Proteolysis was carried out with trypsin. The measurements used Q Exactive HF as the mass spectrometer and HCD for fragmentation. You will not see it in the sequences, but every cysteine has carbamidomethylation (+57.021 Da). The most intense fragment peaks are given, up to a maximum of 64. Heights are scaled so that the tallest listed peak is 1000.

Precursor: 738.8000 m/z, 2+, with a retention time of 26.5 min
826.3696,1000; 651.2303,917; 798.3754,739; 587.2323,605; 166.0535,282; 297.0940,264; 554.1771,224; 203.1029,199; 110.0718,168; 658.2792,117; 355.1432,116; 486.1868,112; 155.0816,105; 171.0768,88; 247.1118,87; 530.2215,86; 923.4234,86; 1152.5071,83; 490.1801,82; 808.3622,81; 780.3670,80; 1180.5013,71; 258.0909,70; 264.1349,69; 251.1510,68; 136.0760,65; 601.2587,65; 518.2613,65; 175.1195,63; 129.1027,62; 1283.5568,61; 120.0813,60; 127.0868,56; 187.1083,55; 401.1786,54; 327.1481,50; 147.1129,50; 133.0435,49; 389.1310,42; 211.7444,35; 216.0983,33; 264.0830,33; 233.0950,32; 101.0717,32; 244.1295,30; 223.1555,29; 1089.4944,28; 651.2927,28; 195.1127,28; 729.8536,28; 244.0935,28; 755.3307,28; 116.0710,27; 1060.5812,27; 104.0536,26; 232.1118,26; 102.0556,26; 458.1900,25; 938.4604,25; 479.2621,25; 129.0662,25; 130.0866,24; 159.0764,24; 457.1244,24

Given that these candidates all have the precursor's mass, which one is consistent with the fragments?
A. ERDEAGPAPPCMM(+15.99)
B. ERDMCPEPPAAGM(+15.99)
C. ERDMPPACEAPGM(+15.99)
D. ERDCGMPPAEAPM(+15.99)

A: ERDEAGPAPPCMM(+15.99). Matches among the b and y ions: 13 for A, 2 for B, 2 for C and 2 for D.

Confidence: 98%
Peaks accounted for: b(8) (826.37); y(5) (651.23); a(8) (798.38); y(5)-CH4SO (587.23); y(1) (166.05); y(2) (297.09); y(4) (554.18); b(6) (658.28); int. PPC (355.14); int. PPCM (486.19); int. GP (155.08); b(4) (530.22); b(9) (923.42); a(11) (1152.51); y(4)-CH4SO (490.18); b(8)-H2O (808.36); b(11) (1180.50); int. PC (258.09); b(5) (601.26); y(12)-CH4SO (1283.56); int. GP-CO (127.09); b(3) (401.18); imm. C(cam) (133.04); int. PCM (389.13); y(2)-CH4SO (233.10); int. AG-CO (101.07); int. PP (195.11); b(7) (755.33); imm. M (104.05); a(1) (102.06); int. AG (129.07); y(3) (457.12)